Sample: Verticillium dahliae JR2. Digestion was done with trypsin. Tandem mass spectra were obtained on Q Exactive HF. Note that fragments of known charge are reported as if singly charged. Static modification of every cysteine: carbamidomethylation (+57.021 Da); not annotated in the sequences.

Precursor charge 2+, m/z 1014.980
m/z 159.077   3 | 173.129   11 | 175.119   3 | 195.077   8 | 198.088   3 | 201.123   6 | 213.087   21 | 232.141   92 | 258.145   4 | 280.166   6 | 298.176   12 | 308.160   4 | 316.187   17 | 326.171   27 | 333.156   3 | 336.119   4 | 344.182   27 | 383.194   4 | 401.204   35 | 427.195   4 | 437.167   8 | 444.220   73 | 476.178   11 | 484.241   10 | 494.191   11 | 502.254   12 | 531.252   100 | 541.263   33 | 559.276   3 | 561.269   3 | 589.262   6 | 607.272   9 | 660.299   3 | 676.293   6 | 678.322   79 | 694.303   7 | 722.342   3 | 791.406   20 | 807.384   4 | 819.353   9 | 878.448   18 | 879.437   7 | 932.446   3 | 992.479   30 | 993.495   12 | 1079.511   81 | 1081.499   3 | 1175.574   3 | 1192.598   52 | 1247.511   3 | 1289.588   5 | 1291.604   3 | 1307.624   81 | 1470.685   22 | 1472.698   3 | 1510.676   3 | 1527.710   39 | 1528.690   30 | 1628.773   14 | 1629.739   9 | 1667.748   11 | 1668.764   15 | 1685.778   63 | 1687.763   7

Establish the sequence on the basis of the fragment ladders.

Precursor m/z 1014.980, charge 2+, neutral mass 2027.945 Da.

The y series is read from the C-terminus and starts from water plus a proton (19.018):
y1 175.119: +156.101 = R
y2 232.141: +57.022 = G
y4 444.220: +212.079 = possibly D + P (order not shown)
y5 531.252: +87.032 = S
y6 678.322: +147.070 = F
y7 791.406: +113.084 = L/I
y9 992.479: +201.073 = possibly N + S (order not shown)
y10 1079.511: +87.032 = S
y11 1192.598: +113.087 = L/I
y12 1307.624: +115.026 = D
y13 1470.685: +163.061 = Y
y14 1527.710: +57.025 = G
y16 1685.778: +158.068 = possibly A + S, or G + T (order not shown)
Last y ion to whole peptide (MH+): 343.17 = a gap that this step does not resolve

b series, reading in from the N-terminus, initial value a proton (1.007):
b(n) 344.182: +343.175 = a gap that this step does not resolve
b(n) 401.204: +57.022 = G
b(n) 502.254: +101.050 = T
b(n) 559.276: +57.022 = G
b(n) 722.342: +163.066 = Y

Combined: [343.175 Da]GTGYDLS[201.073 Da]LFS[212.079 Da]GR. These steps give only the mass of each gap. Any L could be I.

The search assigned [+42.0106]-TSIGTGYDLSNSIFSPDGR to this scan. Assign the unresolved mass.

343.175 = [+42.0106]-TSI (calculated 343.174)
201.073 = NS (calculated 201.075)
212.079 = PD (calculated 212.080)
Total: 2027.944 Da calculated, 2027.945 Da from the precursor.

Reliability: 99%
Fragment annotation: 159.077 internal GT; 173.129 internal SI-CO; 175.119 y1; 201.123 internal SI; 213.087 b2-H2O; 232.141 y2; 258.145 internal SIG; 316.187 a3; 326.171 b3-H2O; 336.119 internal GYD; 344.182 b3; 383.194 b4-H2O; 401.204 b4; 427.195 y4-NH3; 437.167 internal TGYD; 444.220 y4; 484.241 b5-H2O; 502.254 b5; 531.252 y5; 541.263 b6-H2O; 559.276 b6; 678.322 y6; 722.342 b7; 791.406 y7; 819.353 b8-H2O; 932.446 b9-H2O; 992.479 y9; 1079.511 y10; 1175.574 y11-NH3; 1192.598 y11; 1307.624 y12; 1470.685 y13; 1510.676 y14-NH3; 1527.710 y14; 1668.764 y16-NH3; 1685.778 y16